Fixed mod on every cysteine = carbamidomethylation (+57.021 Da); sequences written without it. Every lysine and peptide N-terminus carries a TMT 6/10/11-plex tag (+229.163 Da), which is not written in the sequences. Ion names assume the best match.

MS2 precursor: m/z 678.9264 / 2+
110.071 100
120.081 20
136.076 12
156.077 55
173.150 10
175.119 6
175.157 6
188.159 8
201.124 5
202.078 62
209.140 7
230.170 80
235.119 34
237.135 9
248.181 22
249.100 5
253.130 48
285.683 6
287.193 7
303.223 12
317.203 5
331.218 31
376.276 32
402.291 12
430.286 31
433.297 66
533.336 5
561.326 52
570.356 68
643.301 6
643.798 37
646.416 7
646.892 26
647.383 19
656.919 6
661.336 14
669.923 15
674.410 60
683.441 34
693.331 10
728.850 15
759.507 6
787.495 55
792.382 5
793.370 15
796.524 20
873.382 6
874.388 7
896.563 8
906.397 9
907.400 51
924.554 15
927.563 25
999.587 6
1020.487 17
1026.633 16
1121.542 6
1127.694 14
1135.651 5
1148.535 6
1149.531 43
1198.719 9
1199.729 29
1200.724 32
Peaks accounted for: y1 +K (376.276); y2 +G (433.297); y3 +H (570.356); y4 +L (683.441); y5 +L (796.524); y6 +M (927.563); y7 +V (1026.633); b1 +T (331.218); b2 +V (430.286); b3 +M (561.326); b4 +L (674.410); b5 +L (787.495); b6 +H (924.554); a1 (303.223); a2 (402.291); a3 (533.336); a4 (646.416); a6 (896.563); precursor-H2O++ (669.923); imm(H) (110.071); cleaved tag (230.170)
Candidate sequences:
- TVMLLHGK: 99%
Error: +1.3 ppm
Matched intensity: 51%
Bonds covered: 7 of 7
Protein: Alpha/beta hydrolase (EU348_08655, A0A411DLP1)
Neutral mass: 1355.838 Da
Residues the ladder does not order: none

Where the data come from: Organism(s): Chryseobacterium sp. P567. Sample details: strain: WX1; material: cells; time: 24 h; medium: doxycycline degradation medium. Digestion: trypsin. The mass spectrometer used was Orbitrap Exploris 480, with HCD as the fragmentation method.